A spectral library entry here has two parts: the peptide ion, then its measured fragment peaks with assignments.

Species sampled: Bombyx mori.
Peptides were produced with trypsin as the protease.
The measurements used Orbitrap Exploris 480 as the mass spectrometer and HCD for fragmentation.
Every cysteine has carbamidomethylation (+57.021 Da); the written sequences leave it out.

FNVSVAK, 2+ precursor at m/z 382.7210
(84.081, 13) = imm K-NH3
(86.097, 39)
(87.056, 8) = imm N
(88.040, 5)
(110.072, 19)
(120.082, 100) = imm F
(129.103, 11) = y_1-H2O
(130.087, 10) = y_1-NH3
(136.077, 6)
(147.114, 14) = y_1
(157.077, 3)
(167.094, 3)
(175.088, 9)
(175.120, 8)
(178.087, 3)
(186.125, 3) = internal-NV-CO
(187.109, 3) = internal-VS
(195.090, 3)
(200.141, 3) = y_2-H2O
(214.120, 4) = internal-NV
(217.099, 9)
(218.151, 14) = y_2
(235.121, 9)
(239.116, 5)
(245.094, 5) = b_2-NH3
(251.152, 3)
(262.120, 9) = b_2
(283.142, 3)
(288.147, 13)
(306.158, 9)
(317.220, 5) = y_3
(326.682, 4)
(331.178, 5)
(332.150, 4)
(395.206, 4)
(404.253, 11) = y_4
(503.323, 10) = y_5
(526.248, 14)
(600.341, 8) = y_6-NH3
(617.367, 9) = y_6
Certainty: very strong, 99%

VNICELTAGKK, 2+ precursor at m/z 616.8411
(129.103, 46) = y_1-H2O
(130.087, 17) = y_1-NH3
(136.077, 27)
(147.114, 29) = y_1
(158.093, 10)
(169.099, 17)
(175.121, 45)
(178.087, 9)
(186.090, 8)
(186.125, 19) = a_2
(197.093, 19) = b_2-NH3
(200.141, 27)
(214.120, 100) = b_2
(215.145, 8)
(223.109, 19)
(233.130, 8)
(234.147, 8)
(244.142, 23)
(261.126, 17)
(262.153, 21)
(290.082, 8) = internal-CE
(327.206, 13) = b_3
(332.233, 13) = y_3
(356.201, 22)
(374.210, 11)
(403.168, 8) = internal-ICE
(403.270, 13) = y_4
(432.249, 35)
(461.246, 9)
(504.320, 18) = y_5
(510.289, 9) = y_9 2+
(599.337, 41)
(600.319, 26)
(746.449, 31) = y_7
(906.479, 84) = y_8
(960.504, 10)
(1019.563, 40) = y_9
(1082.540, 11)
(1133.610, 12) = y_10
(1144.577, 14)
Certainty: very strong, 99%

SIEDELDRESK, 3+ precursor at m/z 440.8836
(147.114, 49) = y_1
(155.082, 4)
(155.119, 9)
(157.135, 19)
(173.130, 100) = a_2
(175.120, 12)
(185.130, 7)
(185.165, 4)
(197.129, 7)
(199.073, 7) = internal-ES-H2O
(201.125, 10) = b_2
(217.083, 5) = internal-ES
(217.136, 6)
(227.067, 4)
(234.148, 6) = y_2
(237.136, 5)
(245.076, 4)
(255.146, 4)
(256.147, 8)
(260.198, 7)
(267.118, 13)
(284.140, 7)
(310.179, 10)
(344.174, 9)
(349.154, 4)
(436.234, 4)
(551.758, 5) = y_9-H2O 2+
(552.272, 5)
(559.765, 6)
(560.282, 5)
(581.313, 5)
(634.322, 7) = y_5
(635.322, 8)
(695.380, 7)
(718.374, 5)
(727.286, 6)
(747.407, 6) = y_6
(782.365, 4)
(859.331, 5)
(876.442, 4) = y_7
Certainty: very strong, 99%

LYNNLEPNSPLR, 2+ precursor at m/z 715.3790
(169.098, 7)
(169.135, 7)
(175.120, 14) = y_1
(184.073, 5)
(185.166, 4)
(187.145, 4)
(229.095, 14) = internal-NN
(244.167, 8)
(247.109, 5)
(249.161, 32) = a_2
(265.120, 6)
(277.157, 12) = b_2
(278.115, 9) = internal-YN
(325.153, 4)
(342.179, 9) = internal-NNL
(368.232, 4) = y_3-NH3
(385.259, 7) = y_3
(391.202, 5) = b_3
(392.156, 5)
(460.222, 6)
(472.293, 4) = y_4
(488.217, 7) = b_4-NH3
(505.245, 6) = b_4
(573.312, 4)
(618.333, 4) = b_5
(666.364, 5) = y_6-NH3
(675.311, 4)
(683.389, 100) = y_6
(698.319, 15)
(794.422, 7) = y_7-H2O
(812.432, 45) = y_7
(822.424, 4)
(842.444, 6)
(925.518, 20) = y_8
(1022.537, 4) = y_9-NH3
(1038.568, 5)
(1039.562, 20) = y_9
(1136.579, 8) = y_10-NH3
(1153.605, 27) = y_10
(1327.643, 5)
Certainty: very strong, 99%